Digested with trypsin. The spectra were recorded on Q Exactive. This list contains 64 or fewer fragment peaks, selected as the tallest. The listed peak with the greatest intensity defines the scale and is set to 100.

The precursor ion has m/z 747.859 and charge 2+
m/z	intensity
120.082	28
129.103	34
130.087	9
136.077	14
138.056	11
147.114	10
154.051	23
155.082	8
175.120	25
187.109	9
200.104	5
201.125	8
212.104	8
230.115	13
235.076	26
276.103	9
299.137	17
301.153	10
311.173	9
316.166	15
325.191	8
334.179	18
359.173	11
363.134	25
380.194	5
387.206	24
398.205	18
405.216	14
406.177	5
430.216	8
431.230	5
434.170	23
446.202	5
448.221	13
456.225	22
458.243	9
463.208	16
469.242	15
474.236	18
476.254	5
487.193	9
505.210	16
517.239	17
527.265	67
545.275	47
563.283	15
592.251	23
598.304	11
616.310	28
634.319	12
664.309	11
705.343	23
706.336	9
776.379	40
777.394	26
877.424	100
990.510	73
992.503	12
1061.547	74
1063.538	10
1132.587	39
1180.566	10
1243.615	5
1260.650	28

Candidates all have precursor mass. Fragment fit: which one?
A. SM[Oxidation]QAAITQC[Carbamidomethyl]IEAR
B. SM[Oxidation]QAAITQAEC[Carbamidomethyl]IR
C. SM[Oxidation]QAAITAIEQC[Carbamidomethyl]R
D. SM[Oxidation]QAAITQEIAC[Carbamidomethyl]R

Chosen: C (SM[Oxidation]QAAITAIEQC[Carbamidomethyl]R). Matching b and y ions: 11 for A, 11 for B, 14 for C and 11 for D.

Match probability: 99%
Assignments:
ion	m/z
y7	877.42
y9	1061.55
y8	990.51
y6	776.38
y10	1132.59
y11	1260.65
b2	235.08
b3	363.13
y1	175.12
b4	434.17
y4	592.25
y5	705.34
b3-CH4SO	299.14
y3	463.21
b5	505.21
M[Oxidation]Q internal	276.10
b5-H2O	487.19
y7-H2O++	430.22
QA internal	200.10
y11-NH3	1243.62
a4	406.18